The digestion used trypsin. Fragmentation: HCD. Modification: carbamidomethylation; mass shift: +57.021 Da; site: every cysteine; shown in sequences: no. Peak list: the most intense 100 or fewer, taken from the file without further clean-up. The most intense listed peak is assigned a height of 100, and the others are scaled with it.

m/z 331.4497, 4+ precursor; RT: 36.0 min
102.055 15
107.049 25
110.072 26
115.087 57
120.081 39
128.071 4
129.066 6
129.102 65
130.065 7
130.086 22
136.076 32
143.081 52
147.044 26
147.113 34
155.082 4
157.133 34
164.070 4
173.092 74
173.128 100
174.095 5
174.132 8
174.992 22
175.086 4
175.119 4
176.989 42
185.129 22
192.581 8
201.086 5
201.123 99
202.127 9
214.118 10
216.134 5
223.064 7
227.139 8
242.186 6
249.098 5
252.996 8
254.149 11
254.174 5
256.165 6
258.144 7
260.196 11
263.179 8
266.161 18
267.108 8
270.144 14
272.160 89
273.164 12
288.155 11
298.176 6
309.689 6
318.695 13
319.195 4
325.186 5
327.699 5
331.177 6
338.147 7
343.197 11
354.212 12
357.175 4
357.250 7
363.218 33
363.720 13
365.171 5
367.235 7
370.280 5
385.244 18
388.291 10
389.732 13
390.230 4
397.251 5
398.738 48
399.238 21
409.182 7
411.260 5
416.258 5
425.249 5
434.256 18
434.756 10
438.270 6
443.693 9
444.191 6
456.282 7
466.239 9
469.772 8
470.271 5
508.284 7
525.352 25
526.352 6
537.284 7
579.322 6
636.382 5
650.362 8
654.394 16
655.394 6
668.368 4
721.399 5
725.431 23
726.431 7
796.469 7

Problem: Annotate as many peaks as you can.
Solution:
y1 +K 147.113
y2 +L 260.196
y3 +K 388.291
y4 +H 525.352
y4²⁺ 263.179
y5 +E 654.394
y5²⁺ 327.699
y6 +A 725.431
y6²⁺ 363.218
y7 +A 796.469
y7²⁺ 398.738
y7³⁺ 266.161
y8²⁺ +A 434.256
y9²⁺ +A 469.772
y12⁴⁺ +LAL 309.689
b2 +SL 201.123
b3 +A 272.160
b4 +L 385.244
b5 +A 456.282
y1-H2O 129.102
y1-NH3 130.086
y2-H2O 242.186
y3-H2O 370.280
y5-H2O 636.382
y5-H2O²⁺ 318.695
y6-H2O²⁺ 354.212
y7-H2O²⁺ 389.732
y8-H2O²⁺ 425.249
b3-H2O 254.149
b4-H2O 367.235
b5-H2O 438.270
a2 173.128
a4 357.250
internal AA-CO 115.087
internal AA 143.081
internal LA-CO 157.133
internal AE-CO 173.092
internal LA 185.129
internal AE 201.086
internal AAA 214.118
internal EH-H2O 249.098
internal ALA 256.165
internal EH 267.108
internal AEH 338.147
internal AAEH 409.182
internal AEHK 466.239
internal EHKL 508.284
imm E 102.055
imm H 110.072
internal AE-CO isotope 174.095
a2 isotope 174.132
b2 isotope 202.127
b3 isotope 273.164
y5-H2O²⁺ isotope 319.195
y6²⁺ isotope 363.720
y7-H2O²⁺ isotope 390.230
y7²⁺ isotope 399.238
y8²⁺ isotope 434.756
y9²⁺ isotope 470.271
y4 isotope 526.352
y5 isotope 655.394
y6 isotope 726.431

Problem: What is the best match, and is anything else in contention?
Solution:
1) SLALAAAAEHKLK | 0.99